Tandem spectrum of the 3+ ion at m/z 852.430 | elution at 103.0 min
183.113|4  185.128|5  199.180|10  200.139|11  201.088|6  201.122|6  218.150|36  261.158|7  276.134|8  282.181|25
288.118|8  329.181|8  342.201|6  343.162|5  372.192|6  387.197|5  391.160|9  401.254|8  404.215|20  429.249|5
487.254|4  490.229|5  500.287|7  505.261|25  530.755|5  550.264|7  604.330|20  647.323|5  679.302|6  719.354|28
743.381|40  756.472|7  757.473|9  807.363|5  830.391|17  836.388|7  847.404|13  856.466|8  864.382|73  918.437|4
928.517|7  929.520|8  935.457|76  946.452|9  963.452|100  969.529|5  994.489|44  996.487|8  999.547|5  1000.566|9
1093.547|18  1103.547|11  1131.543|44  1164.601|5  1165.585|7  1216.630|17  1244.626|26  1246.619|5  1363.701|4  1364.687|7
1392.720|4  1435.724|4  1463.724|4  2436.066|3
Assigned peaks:
218.15 y(2) +AK
404.22 y(4) +GE
505.26 y(5) +T
604.33 y(6) +V
719.35 y(7) +D
847.40 y(8) +Q
994.49 y(9) +F
1093.55 y(10) +V
1164.60 y(11) +A
550.26 b(4)
679.30 b(5) +E
807.36 b(7) +GA
864.38 b(8) +G
963.45 b(9) +V
530.76 b(10)^2+ +P
1131.54 b(11) +A
1244.63 b(12) +L
200.14 y(2)-H2O
201.12 y(2)-NH3
329.18 y(3)-H2O
487.25 y(5)-H2O
830.39 y(8)-NH3
647.32 y(12)-H2O^2+
836.39 a(8)
935.46 a(9)
1103.55 a(11)
1216.63 a(12)
185.13 internal-AL
201.09 internal-EA
261.16 internal-LF
276.13 internal-FQ
282.18 internal-PAL
288.12 internal-TGE
343.16 internal-QDV
391.16 internal-FQD
429.25 internal-PALF
490.23 internal-VFQD
500.29 internal-PALFA
Matches:
- RTYEEGAGVPALFAVFQDVTGEAK - firm
Modified residues: none | Theoretical neutral mass: 2554.2704 Da | Backbone bonds with an ion: 17 of 23 | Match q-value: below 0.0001 | Protein match: Ketol-acid reductoisomerase (NADP(+)) (ilvC, A0A0B6AX74) | Residues: 138-161 | Precursor neutral mass: 2554.268 Da | Order not fixed by the main ion series: R1-E4, G6-A7, G21-E22, A23-K24

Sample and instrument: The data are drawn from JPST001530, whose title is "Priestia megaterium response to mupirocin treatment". The sample derives from Priestia megaterium NBRC 15308 = ATCC 14581. Experimental condition: strain: NBRC 15308 (ATCC 14581). The proteins underwent trypsin digestion. Acquired on Q Exactive.